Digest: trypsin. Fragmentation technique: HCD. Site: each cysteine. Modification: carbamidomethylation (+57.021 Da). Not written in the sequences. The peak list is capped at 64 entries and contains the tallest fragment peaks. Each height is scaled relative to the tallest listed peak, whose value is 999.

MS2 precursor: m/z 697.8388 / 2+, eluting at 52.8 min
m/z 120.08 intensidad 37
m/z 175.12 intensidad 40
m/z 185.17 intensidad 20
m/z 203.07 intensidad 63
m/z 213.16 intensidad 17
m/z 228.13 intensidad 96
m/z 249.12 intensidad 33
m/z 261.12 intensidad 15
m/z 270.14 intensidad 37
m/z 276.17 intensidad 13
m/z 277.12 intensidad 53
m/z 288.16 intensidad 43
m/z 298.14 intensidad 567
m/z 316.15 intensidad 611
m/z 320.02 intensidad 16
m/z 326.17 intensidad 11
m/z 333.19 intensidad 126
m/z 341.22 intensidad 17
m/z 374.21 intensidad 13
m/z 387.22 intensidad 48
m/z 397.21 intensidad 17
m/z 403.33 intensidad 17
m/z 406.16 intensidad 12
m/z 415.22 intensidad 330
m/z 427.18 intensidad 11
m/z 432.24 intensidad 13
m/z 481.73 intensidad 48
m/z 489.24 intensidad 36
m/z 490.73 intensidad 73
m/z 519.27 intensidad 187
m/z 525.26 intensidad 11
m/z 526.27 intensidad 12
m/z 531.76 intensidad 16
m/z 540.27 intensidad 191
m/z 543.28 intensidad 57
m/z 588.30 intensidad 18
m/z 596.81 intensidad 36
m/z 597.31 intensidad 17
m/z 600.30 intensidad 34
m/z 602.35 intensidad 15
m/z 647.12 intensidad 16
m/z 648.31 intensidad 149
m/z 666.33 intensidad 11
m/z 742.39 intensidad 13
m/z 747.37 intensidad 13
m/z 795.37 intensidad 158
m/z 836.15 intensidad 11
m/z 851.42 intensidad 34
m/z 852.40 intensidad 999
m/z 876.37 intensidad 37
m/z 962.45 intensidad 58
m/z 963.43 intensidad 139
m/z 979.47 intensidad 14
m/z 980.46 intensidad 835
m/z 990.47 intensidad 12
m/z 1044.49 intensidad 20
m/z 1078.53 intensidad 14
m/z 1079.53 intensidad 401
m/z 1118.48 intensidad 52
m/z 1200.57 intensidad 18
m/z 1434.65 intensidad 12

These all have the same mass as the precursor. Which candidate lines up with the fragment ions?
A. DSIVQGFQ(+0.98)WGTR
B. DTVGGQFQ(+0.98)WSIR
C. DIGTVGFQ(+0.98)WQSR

Option A. Matches among the b and y ions: 18 for A, 4 for B and 3 for C.

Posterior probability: 0.99
Ions assigned: 852.40 (y7) | 980.46 (y8) | 316.15 (b3) | 298.14 (b3-18) | 1079.53 (y9) | 415.22 (b4) | 540.27 (y9^2+) | 519.27 (y4) | 795.37 (y6) | 648.31 (y5) | 963.43 (y8-17) | 333.19 (y3) | 228.13 (internal VQ) | 490.73 (y8^2+) | 203.07 (b2) | 962.45 (y8-18) | 543.28 (b5) | 277.12 (internal FQ(+0.98)) | 481.73 (y8-18^2+) | 387.22 (a4) | 288.16 (a3) | 175.12 (y1) | 120.08 (immonium F) | 596.81 (y10^2+) | 600.30 (b6) | 249.12 (internal FQ(+0.98)-28) | 1044.49 (b9-18) | 185.17 (internal IV-28) | 588.30 (y10-17^2+) | 341.22 (internal IVQ) | 397.21 (b4-18) | 213.16 (internal IV) | 531.76 (y9-17^2+) | 747.37 (b7) | 276.17 (y2)